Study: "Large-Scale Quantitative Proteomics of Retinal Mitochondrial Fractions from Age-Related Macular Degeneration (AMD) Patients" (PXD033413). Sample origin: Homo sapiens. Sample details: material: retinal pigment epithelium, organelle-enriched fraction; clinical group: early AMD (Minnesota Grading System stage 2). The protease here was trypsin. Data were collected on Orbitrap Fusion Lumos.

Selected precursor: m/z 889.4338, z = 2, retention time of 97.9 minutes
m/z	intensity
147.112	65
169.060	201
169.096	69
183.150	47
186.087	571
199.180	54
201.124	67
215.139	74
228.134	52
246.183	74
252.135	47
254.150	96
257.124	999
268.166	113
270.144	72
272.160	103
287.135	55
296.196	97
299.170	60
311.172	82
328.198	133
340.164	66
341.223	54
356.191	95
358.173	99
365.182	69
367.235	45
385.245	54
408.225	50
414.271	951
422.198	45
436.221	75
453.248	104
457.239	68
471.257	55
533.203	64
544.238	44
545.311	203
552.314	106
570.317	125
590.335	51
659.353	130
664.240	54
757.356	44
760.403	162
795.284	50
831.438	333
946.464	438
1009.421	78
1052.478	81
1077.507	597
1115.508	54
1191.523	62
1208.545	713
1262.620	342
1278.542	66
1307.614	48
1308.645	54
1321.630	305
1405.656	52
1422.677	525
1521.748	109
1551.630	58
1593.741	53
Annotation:
y_1 +K: 147.112
y_2 +V: 246.183
y_4 +PA: 414.271
y_5 +M: 545.311
y_6 +N: 659.353
y_7 +T: 760.403
y_8 +A: 831.438
y_9 +D: 946.464
y_10 +M: 1077.507
y_11 +M: 1208.545
y_12 +L: 1321.630
y_13 +T: 1422.677
y_14 +V: 1521.748
b_2 +GQ: 186.087
b_3 +A: 257.124
b_4 +V: 356.191
b_5 +T: 457.239
y_11-17: 1191.523
y_13-17: 1405.656
b_2-17: 169.060
b_6-18: 552.314
a_4: 328.198
int PA: 169.096
int VT: 201.124
int TL: 215.139
int AVT-18: 254.150
int PAV: 268.166
int AVT: 272.160
int ATN: 287.135
int QAV: 299.170
int AVTL: 385.245
Match: GQAVTLMMDATNMPAVK 99%
Molecular formula: C74H128N20O24S3 | Protein: Squalene synthase (FDFT1, P37268) | Residues the ladder does not order: G1-Q2, P14-A15